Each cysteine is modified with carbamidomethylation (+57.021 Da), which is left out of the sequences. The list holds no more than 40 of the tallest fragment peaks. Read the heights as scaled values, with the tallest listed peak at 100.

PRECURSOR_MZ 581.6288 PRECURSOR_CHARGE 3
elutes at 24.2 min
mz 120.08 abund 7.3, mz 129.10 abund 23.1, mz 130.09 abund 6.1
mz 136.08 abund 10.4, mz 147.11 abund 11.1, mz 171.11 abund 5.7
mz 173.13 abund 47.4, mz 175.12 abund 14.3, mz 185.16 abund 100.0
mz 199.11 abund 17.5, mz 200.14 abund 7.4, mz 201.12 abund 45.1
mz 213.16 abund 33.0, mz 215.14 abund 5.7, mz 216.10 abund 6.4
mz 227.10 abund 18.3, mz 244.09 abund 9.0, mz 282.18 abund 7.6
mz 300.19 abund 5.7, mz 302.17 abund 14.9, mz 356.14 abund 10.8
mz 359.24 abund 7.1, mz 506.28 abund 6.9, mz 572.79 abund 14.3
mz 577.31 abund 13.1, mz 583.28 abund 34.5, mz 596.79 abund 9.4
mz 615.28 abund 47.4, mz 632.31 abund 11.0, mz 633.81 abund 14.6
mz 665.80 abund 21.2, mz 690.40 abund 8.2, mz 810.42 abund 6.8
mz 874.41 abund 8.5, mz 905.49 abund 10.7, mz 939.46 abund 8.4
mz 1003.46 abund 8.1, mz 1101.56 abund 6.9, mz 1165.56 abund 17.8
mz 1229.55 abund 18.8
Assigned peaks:
y1 +K: 147.11
y7: 874.41
y8 +E: 1003.46
y10 +PE: 1229.55
y10(2+): 615.28
y11(2+) +T: 665.80
b2 +VL: 213.16
b3 +S: 300.19
y1-H2O: 129.10
y1-NH3: 130.09
y7-CH4SO: 810.42
y8-CH4SO: 939.46
y10-CH4SO: 1165.56
y10-CH4SO(2+): 583.28
y11-CH4SO(2+): 633.81
b3-H2O: 282.18
a2: 185.16
int. TP-CO: 171.11
int. LS-CO: 173.13
int. TP: 199.11
int. LS: 201.12
int. IT: 215.14
int. PE: 227.10
int. SIT: 302.17
int. PEE: 356.14
immonium F: 120.08
Call: VLSITPEESAM[Oxidation]FM[Oxidation]KK
Posterior probability: 0.99
Other possibilities: n/a
Mods: oxidation on M11 and oxidation on M13
Theoretical neutral mass: 1741.8630 Da
Precursor error: +0.9 ppm
Matched intensity: 80%
Bonds covered: 7 of 14
Protein: Immunogenic protein (VSAL_I1229, B6EJP9)
Residues: 206-220
Species: Aliivibrio salmonicida
Residues the ladder does not order: V1-L2, P6-E7, S9-K14

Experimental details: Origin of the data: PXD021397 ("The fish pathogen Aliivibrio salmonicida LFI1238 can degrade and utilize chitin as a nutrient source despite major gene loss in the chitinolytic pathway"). The sample originates from Aliivibrio salmonicida LFI1238. Conditions of this sample: strain: LFI1238; medium: minimal medium with 1% beta-chitin as sole carbon source; time: mid-exponential phase. Proteolysis: trypsin. MS instrument: Q Exactive | fragmentation: HCD.